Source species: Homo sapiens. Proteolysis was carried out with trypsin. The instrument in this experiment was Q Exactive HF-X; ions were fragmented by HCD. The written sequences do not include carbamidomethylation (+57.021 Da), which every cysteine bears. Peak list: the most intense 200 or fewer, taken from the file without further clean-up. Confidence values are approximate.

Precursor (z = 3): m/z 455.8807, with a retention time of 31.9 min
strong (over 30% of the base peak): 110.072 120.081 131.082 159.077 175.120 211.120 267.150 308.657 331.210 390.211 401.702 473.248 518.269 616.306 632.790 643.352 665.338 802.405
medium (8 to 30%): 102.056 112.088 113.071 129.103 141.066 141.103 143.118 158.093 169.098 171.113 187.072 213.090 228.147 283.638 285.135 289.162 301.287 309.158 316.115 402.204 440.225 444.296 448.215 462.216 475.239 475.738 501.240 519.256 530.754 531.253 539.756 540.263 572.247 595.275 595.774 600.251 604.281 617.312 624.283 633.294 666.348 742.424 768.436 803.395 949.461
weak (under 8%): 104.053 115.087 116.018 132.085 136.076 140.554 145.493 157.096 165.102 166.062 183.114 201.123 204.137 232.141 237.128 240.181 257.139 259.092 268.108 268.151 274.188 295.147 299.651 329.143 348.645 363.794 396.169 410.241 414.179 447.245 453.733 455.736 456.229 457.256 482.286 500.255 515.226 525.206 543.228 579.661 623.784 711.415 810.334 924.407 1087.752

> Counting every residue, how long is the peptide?
Residue count: 12.

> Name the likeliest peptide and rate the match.
  TGEEFHFQTGGR (99%)

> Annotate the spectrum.
immonium E (102.056), immonium H (110.072), immonium R-NH3 (112.088), immonium F (120.081), a2 (131.082), a2 iso1 (132.085), b2-H2O (141.066), y1-NH3 (158.093), b2 (159.077), y1 (175.120), int GE (187.072), y2 (232.141), int FH-CO (257.139), int EE (259.092), int FH (285.135), y3 (289.162), int GEE (316.115), y4 (390.211), int EFH-H2O (396.169), y7^2 (401.702), y7^2 iso1 (402.204), int EFH (414.179), y8^2 (475.239), y8^2 iso1 (475.738), y5-H2O (500.255), y5-NH3 (501.240), y5 (518.269), y9-H2O^2 (530.754), y9-H2O^2 iso1 (531.253), y9^2 (539.756), y9^2 iso1 (540.263), y10-H2O^2 (595.275), y10-H2O^2 iso1 (595.774), y10^2 (604.281), y11-H2O^2 (623.784), y11-NH3^2 (624.283), y11^2 (632.790), y11^2 iso1 (633.294), y6 (665.338), y7 (802.405), y8 (949.461)